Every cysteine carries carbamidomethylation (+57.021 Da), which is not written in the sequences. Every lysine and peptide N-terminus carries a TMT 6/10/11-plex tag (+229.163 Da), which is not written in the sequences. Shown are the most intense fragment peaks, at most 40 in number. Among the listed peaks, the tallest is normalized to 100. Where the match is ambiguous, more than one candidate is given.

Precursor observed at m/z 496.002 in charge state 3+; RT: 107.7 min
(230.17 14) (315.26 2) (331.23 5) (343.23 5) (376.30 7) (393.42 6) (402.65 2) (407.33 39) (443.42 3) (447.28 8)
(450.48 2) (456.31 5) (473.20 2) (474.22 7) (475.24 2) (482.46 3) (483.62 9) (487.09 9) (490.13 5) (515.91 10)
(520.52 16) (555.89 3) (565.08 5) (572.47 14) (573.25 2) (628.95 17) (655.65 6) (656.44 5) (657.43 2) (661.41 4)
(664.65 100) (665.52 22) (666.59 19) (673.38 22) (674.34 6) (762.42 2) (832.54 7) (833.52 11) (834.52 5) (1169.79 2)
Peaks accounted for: y1 +K 376.30, y2 +A 447.28, y4 +PE 673.38, y5(2+) +K 515.91, y6(2+) +L 572.47, b1 +L 343.23, b2 +L 456.31, b3(2+) +K 407.33, b5(2+) +PE 520.52, b6(2+) +A 555.89, a1 315.26, precursor-H2O(3+) 490.13, y4 13C 674.34
Top candidate: LLKPEAK
Certainty: near certain, 99%
Alternatives: none close
Bond coverage: 5 of 6
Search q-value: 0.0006
Observed mass: 1484.984 Da
Specificity: one end was not made by the enzyme

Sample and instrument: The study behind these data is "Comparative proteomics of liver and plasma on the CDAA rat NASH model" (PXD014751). organism=Rattus norvegicus. The sample: strain: Han Wistar (RjHan:WI); time: 12 weeks on diet; diet: CDAA and CSAA animals mixed in one TMT plex. Digestion was done with trypsin. Acquisition: CID on Orbitrap Fusion Lumos. Fragment tolerance: 0.5 m/z.